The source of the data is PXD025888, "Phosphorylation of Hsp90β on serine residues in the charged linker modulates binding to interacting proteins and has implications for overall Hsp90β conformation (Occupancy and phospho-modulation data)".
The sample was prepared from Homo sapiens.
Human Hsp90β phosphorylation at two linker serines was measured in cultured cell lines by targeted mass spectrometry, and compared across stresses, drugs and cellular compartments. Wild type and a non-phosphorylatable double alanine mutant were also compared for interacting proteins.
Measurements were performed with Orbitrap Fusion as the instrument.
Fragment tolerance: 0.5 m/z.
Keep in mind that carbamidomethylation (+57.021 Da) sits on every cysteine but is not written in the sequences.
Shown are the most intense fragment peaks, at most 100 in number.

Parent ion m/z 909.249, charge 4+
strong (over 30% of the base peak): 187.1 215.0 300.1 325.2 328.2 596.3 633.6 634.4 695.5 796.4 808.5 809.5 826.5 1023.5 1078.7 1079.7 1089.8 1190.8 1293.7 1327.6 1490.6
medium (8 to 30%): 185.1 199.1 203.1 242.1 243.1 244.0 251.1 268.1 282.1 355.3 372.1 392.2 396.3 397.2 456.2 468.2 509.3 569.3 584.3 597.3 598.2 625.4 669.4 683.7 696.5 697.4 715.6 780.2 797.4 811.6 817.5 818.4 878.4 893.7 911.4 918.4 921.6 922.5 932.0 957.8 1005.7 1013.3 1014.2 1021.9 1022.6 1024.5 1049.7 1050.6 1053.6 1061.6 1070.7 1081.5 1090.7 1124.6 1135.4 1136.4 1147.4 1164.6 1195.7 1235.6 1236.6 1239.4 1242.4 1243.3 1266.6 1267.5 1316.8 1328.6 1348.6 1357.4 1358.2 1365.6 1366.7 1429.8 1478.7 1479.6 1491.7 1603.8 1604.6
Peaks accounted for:
mz,ion
268.1,y2
325.2,y3
396.3,y4
509.3,y5
596.3,y6
695.5,y7
808.5,y8
921.6,y9
1049.7,y10
1164.6,y11
1293.7,y12
1429.8,y13
715.6,y13^2
780.2,y14^2
893.7,y16^2
1078.7,y19^2
1242.4,y22^2
584.3,b5
697.4,b6
796.4,b7
1023.5,b9
1266.6,b11
1365.6,b12
1478.7,b13
1235.6,b21^2
1357.4,b23^2
328.2,b3-H2O
203.1,a2
669.4,a6
1135.4,y20^2 or y30^3
597.3,y6 iso1
696.5,y7 iso1
797.4,b7 iso1
809.5,y8 iso1
1024.5,b9 iso1
1366.7,b12 iso1
Peptide call: VMDTHLVNIQDVILQENLEK(+8.01)EDQILVSLAGLK(+8.01)
Est. probability: 0.98
Runners-up: n/a
Calculated mass: 3632.9670 Da | Share of listed intensity explained: 38% | Protein match: TBC1 domain family member 5 (TBC1D5, Q92609) | Location: 612-643 | Species: Homo sapiens | Neutral mass: 3632.967 Da